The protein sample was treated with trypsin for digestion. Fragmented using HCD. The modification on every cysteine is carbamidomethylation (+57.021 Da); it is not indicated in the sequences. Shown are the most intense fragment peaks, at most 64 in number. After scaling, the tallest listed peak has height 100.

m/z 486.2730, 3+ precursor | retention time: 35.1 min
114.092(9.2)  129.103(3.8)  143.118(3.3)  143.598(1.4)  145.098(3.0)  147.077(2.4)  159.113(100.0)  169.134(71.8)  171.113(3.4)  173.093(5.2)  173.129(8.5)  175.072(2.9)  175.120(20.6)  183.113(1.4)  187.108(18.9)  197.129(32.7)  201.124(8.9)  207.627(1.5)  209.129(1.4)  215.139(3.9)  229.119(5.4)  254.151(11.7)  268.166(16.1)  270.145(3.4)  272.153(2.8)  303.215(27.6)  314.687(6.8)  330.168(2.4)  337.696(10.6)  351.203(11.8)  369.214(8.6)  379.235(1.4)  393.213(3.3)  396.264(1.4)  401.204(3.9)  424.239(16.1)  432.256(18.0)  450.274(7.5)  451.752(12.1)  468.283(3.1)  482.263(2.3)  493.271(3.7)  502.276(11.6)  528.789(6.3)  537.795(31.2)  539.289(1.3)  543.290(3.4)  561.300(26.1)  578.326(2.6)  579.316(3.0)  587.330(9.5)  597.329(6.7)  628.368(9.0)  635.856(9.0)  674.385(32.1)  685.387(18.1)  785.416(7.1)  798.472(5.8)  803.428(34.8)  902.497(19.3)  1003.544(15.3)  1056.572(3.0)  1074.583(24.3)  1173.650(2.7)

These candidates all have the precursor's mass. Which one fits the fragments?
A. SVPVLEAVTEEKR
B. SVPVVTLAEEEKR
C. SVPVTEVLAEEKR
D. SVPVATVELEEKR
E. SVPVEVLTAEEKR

(D)
Matching b and y ions: 11 for A, 11 for B, 11 for C, 18 for D and 11 for E.

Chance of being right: 0.99
Matched peaks: 175.120 = y1 +R, 303.215 = y2 +K, 432.256 = y3 +E, 561.300 = y4 +E, 674.385 = y5 +L, 337.696 = y5++, 803.428 = y6 +E, 902.497 = y7 +V, 451.752 = y7++, 1003.544 = y8 +T, 502.276 = y8++, 1074.583 = y9 +A, 537.795 = y9++, 1173.650 = y10 +V, 587.330 = y10++, 635.856 = y11++ +P, 424.239 = y11+++, 685.387 = y12++ +V, 187.108 = b2 +SV, 143.598 = y2-NH3++, 207.627 = y3-H2O++, 543.290 = y4-H2O, 785.416 = y6-H2O, 393.213 = y6-H2O++, 493.271 = y8-H2O++, 1056.572 = y9-H2O, 528.789 = y9-H2O++, 578.326 = y10-H2O++, 159.113 = a2, 143.118 = VA-CO internal, 145.098 = AT-CO internal, 169.134 = VP-CO internal, 171.113 = VA internal, 173.093 = AT internal, 173.129 = TV-CO internal, 183.113 = TV-H2O internal, 197.129 = VP internal, 201.124 = TV internal, 229.119 = VE internal, 268.166 = PVA internal, 330.168 = TVE internal, 369.214 = PVAT internal, 401.204 = ATVE internal, 468.283 = PVATV internal, 597.329 = PVATVE internal